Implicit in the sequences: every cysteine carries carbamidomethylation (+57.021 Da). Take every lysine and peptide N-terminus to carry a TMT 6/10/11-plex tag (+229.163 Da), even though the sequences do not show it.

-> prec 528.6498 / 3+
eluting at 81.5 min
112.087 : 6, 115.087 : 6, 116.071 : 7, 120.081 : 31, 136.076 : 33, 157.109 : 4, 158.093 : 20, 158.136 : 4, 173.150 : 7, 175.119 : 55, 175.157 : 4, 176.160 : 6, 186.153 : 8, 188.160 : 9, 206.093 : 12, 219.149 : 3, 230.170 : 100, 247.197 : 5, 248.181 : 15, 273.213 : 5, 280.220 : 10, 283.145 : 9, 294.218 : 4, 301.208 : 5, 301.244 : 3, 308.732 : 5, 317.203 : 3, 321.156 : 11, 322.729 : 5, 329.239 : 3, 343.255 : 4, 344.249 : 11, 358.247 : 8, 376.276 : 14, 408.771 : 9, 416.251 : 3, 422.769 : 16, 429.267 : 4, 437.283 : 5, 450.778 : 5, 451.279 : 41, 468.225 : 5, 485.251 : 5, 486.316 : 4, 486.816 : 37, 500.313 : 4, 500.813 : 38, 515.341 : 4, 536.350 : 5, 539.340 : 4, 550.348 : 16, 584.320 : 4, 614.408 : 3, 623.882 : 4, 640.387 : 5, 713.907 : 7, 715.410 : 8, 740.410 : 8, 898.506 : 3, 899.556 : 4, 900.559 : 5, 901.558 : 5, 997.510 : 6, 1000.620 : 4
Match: KGAEGVVFYR (confident, 99%)
Modifications: only the fixed ones
Theoretical neutral mass: 1582.9237 Da
Matched intensity: 61%
Bonds covered: 9 of 9
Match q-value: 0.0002
Observed mass: 1582.928 Da
Order not fixed by the main ion series: none
Peak annotations:
- imm R-NH3, 112.087
- imm F, 120.081
- imm Y, 136.076
- y1-H2O, 157.109
- y1-NH3, 158.093
- y1, 175.119
- whole tag, 230.170
- b1++, 294.218
- y2-NH3, 321.156
- b2++, 322.729
- b3++, 358.247
- b4++, 422.769
- b5++, 451.279
- y3-NH3, 468.225
- y3, 485.251
- b6++, 500.813
- b7++, 550.348
- y4, 584.320
- b8++, 623.882
- y6, 740.410
- b5, 901.558
- y9, 997.510
- b6, 1000.620

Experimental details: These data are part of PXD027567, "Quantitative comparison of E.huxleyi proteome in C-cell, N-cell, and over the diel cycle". Biological source: Emiliania huxleyi. Proteins were digested with trypsin. The instrument was Q Exactive HF, and the fragmentation method was HCD.